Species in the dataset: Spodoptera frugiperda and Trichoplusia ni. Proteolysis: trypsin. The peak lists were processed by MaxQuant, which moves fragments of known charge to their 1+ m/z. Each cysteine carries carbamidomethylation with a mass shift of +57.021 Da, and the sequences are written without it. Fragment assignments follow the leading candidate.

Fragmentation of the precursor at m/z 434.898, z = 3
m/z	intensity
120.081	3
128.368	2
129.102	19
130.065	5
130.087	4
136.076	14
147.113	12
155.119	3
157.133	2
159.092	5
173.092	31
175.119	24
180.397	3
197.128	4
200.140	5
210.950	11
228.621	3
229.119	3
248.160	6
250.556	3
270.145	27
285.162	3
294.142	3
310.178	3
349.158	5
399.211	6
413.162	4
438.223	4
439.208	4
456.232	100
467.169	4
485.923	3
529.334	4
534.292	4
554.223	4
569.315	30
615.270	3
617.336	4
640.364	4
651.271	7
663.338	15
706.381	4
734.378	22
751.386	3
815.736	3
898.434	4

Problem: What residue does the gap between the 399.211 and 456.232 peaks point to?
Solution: The interval measures 57.021 and matches glycine (G), residue mass 57.021.

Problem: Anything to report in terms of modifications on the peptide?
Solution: No reportable modification.

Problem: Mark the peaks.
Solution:
mz,ion
175.12,y1 +R
399.21,y3 +SH
456.23,y4 +G
228.62,y4++
569.32,y5 +L
285.16,y5++
640.36,y6 +A
898.43,y8 +EE
534.29,b4
663.34,b5 +E
734.38,b6 +A
438.22,y4-H2O
439.21,y4-NH3
751.39,y7-H2O
706.38,a6
136.08,imm. Y

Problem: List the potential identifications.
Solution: KYLEEALGSHR
Est. probability: 99%

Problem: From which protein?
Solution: Inorganic phosphate cotransporter isoform X1 (LOC118264640, A0A9R0CXX7, Spodoptera frugiperda), residues 282 to 292; it is shared, with other genes numbering 2.

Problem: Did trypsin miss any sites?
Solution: Total missed: 1 (after K1).

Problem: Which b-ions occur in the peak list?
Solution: b4, b5 and b6.